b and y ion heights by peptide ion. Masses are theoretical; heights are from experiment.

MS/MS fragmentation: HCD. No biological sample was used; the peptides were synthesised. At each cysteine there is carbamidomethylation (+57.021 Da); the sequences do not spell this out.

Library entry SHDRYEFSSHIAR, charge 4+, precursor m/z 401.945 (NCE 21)
(175.119,50) [y1]  (180.124,50) [y3 2+]  (225.098,270) [b2]  (246.156,340) [y2]  (248.617,40) [b4 2+]  (248.653,130) [y4 2+]  (292.169,30) [y5 2+]  (330.148,20) [b5 2+]
(335.685,30) [y6 2+]  (340.125,20) [b3]  (359.240,490) [y3]  (394.670,90) [b6 2+]  (409.219,100) [y7 2+]  (416.179,240) [b10 3+]  (422.551,100) [y10 3+]  (453.874,30) [b11 3+]
(460.893,999) [y11 3+]  (468.204,50) [b7 2+]  (473.741,20) [y8 2+]  (496.299,30) [y4]  (506.580,160) [y12 3+]  (511.720,90) [b8 2+]  (555.236,70) [b9 2+]  (583.331,10) [y5]
(623.765,70) [b10 2+]  (670.363,10) [y6]  (788.332,10) [b6]  (1109.465,20) [b9]

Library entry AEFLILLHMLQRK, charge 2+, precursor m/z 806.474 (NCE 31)
(147.113,166) [y1]  (201.087,222) [b2]  (303.214,111) [y2]  (348.155,721) [b3]  (406.732,55) [y6 2+]  (431.272,111) [y3]  (461.239,611) [b4]  (519.816,111) [y8 2+]
(544.357,166) [y4]  (574.324,500) [b5]  (576.358,166) [y9 2+]  (632.900,166) [y10 2+]  (675.397,389) [y5]  (687.408,278) [b6]  (706.434,166) [y11 2+]  (733.421,111) [b12 2+]
(812.456,999) [y6]  (925.540,721) [y7]  (1038.624,833) [y8]  (1068.591,111) [b9]  (1151.708,333) [y9]

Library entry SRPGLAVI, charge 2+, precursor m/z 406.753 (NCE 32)
(132.102,310) [y1]  (231.170,70) [y2]  (244.140,70) [b2]  (291.672,50) [b6 2+]  (341.206,20) [b7 2+]  (398.215,20) [b4]  (511.299,190) [b5]  (582.336,999) [b6]
(681.404,240) [b7]

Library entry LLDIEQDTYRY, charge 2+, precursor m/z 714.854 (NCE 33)
(182.081,70) [y1]  (227.175,290) [b2]  (338.182,80) [y2]  (342.202,669) [b3]  (455.286,30) [b4]  (501.246,100) [y3]  (602.293,340) [y4]  (717.320,260) [y5]
(845.379,490) [y6]  (974.421,799) [y7]  (1087.505,420) [y8]  (1202.532,999) [y9]  (1315.616,120) [y10]

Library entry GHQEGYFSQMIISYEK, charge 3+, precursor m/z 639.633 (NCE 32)
(147.113,200) [y1]  (195.088,80) [b2]  (276.155,100) [y2]  (323.146,80) [b3]  (410.175,40) [b7 2+]  (439.219,140) [y3]  (452.189,40) [b4]  (453.691,40) [b8 2+]
(509.210,40) [b5]  (526.251,400) [y4]  (639.335,999) [y5]  (672.274,380) [b6]  (752.419,320) [y6]  (819.342,200) [b7]  (883.459,300) [y7]  (906.374,80) [b8]
(1011.518,60) [y8]  (1034.433,120) [b9]  (1098.550,60) [y9]  (1165.473,80) [b10]  (1245.618,40) [y10]

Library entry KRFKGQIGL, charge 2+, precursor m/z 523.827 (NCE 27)
(132.102,20) [y1]  (189.123,40) [y2]  (285.203,30) [b2]  (302.207,100) [y3]  (373.227,110) [b6 2+]  (429.769,999) [b7 2+]  (430.266,440) [y4]  (432.272,20) [b3]
(458.280,400) [b8 2+]  (459.780,20) [y8 2+]  (487.287,20) [y5]  (560.367,100) [b4]  (617.388,30) [b5]  (745.447,190) [b6]  (762.451,40) [y7]  (858.531,50) [b7]

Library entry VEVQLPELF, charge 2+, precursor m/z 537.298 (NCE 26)
(166.086,999) [y1]  (229.118,120) [b2]  (279.170,300) [y2]  (328.187,90) [b3]  (456.245,220) [b4]  (505.266,569) [y4]  (569.329,629) [b5]  (618.350,110) [y5]
(666.382,60) [b6]  (795.425,659) [b7]  (908.509,290) [b8]

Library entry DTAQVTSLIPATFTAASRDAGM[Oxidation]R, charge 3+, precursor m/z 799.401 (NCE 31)
(175.119,30) [y1]  (217.082,170) [b2]  (288.119,60) [b3]  (416.178,280) [b4]  (450.213,120) [y4]  (515.246,130) [b5]  (616.294,20) [b6]  (650.309,10) [y12 2+]
(734.354,450) [y14 2+]  (790.896,280) [y15 2+]  (847.438,210) [y16 2+]  (890.954,390) [y17 2+]  (941.478,999) [y18 2+]  (991.012,370) [y19 2+]  (1055.042,60) [y20 2+]  (1090.560,20) [y21 2+]
(1467.701,20) [y14]